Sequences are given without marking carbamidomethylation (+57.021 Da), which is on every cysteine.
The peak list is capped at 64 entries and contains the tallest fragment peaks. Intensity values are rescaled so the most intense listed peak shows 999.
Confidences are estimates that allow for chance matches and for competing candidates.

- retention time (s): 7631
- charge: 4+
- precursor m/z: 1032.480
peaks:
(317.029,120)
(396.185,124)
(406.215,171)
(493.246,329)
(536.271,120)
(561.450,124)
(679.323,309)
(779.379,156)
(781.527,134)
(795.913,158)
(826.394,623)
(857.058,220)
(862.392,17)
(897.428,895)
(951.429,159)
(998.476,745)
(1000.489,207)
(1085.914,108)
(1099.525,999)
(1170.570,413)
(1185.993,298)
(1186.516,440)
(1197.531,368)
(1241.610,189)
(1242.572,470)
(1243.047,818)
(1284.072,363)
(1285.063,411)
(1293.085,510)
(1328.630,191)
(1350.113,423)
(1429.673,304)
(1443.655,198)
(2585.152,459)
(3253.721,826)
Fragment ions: {"406.215": "y4", "493.246": "y5 +S", "679.323": "y6 +W", "826.394": "y7 +F", "897.428": "y8 +A", "998.476": "y9 +T", "1099.525": "y10 +T", "1170.570": "y11 +A", "1241.610": "y12 +A", "1328.630": "y13 +S", "1429.673": "y14 +T", "779.379": "b8", "1197.531": "b12", "1185.993": "b21++", "1242.572": "b22++ +I", "2585.152": "b23 +T", "1293.085": "b23++", "862.392": "b23+++", "1443.655": "b26++ +ITS", "1284.072": "b23-H2O++"}
Ranking:
1. IGEVHDGAATMDWMEQEQERGITITSAATTAFWSGMAK, 0.90
Chemical formula: C177H272N48O60S3
Monoisotopic mass: 4125.8871 Da
Share of listed intensity explained: 65%
Observed mass: 4125.891 Da
Order taken from the database: I1-A8, A9-D12, W13-G21, G35-K38

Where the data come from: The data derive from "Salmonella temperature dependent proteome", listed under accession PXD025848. organism=Salmonella enterica subsp. enterica serovar Typhimurium str. 14028S. The sample: strain: 14028s (NCTC 12023); genotype: wild type; material: whole cell lysate; treatment: growth temperature 20 °C; medium: LB medium. Proteolysis: trypsin. Spectra were acquired on Q Exactive.